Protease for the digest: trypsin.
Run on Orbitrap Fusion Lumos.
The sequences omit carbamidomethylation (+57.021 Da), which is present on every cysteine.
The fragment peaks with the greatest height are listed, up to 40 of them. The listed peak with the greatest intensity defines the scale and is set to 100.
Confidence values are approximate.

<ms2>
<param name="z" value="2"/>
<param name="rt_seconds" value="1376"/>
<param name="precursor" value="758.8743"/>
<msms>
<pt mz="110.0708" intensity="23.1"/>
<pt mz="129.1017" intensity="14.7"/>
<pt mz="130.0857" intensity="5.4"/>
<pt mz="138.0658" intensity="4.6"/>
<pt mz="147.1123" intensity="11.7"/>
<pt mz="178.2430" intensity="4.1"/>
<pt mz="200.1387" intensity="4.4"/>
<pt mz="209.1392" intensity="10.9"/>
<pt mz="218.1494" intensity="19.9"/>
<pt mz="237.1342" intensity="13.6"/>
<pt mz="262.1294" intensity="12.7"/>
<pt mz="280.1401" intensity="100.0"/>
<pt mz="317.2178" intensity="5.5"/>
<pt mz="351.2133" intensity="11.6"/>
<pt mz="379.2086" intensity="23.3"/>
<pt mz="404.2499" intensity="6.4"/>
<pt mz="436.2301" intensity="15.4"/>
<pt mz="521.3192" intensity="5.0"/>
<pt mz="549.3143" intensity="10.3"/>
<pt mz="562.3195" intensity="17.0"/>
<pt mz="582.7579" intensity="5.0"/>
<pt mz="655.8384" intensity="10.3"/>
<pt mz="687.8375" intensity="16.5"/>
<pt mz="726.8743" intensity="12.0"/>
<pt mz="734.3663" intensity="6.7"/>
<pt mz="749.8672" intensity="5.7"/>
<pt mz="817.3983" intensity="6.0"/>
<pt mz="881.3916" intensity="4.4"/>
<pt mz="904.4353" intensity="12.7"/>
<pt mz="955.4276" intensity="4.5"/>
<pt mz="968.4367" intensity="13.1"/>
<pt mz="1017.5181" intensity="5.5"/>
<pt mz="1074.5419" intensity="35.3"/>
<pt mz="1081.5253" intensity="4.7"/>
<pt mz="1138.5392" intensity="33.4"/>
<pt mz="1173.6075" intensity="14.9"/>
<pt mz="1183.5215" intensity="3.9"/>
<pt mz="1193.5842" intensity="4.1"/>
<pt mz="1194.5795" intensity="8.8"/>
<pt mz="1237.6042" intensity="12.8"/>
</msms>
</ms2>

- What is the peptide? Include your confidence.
  #1 AAHVGLSM(ox)GDGTSVAK, probability 0.99

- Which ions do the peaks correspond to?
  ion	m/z
b3	280.1401
y12-CH4SO	1074.5419
y12	1138.5392
b4	379.2086
immonium H	110.0708
y2	218.1494
y6	562.3195
y14++	687.8375
b5	436.2301
y13-CH4SO	1173.6075
y1-H2O	129.1017
internal HV	237.1342
y10	968.4367
y13	1237.6042
y10-CH4SO	904.4353
b3-H2O	262.1294
prec-CH4SO++	726.8743
y1	147.1123
a4	351.2133
internal HV-CO	209.1392
y14-CH4SO++	655.8384
b6	549.3143
y8	734.3663
y4	404.2499
y9-CH4SO	817.3983
prec-H2O++	749.8672
y11-CH4SO	1017.5181
y3	317.2178
y1-NH3	130.0857
a6	521.3192
y11	1081.5253
b10	955.4276
y2-H2O	200.1387

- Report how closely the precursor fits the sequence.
  m/z calculated: 758.8748. Resulting error: -0.7 ppm.

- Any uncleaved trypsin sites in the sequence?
  None were missed.

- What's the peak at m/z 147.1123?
  The annotation at m/z 147.1123 is y1, which stands for the last residue (K), charge 1+.

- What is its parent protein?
  P-type Ca(2+) transporter (PIOMA14_I_1577, A0A0S3UKR1), residues 649 to 664; number of other genes with the same peptide: 13.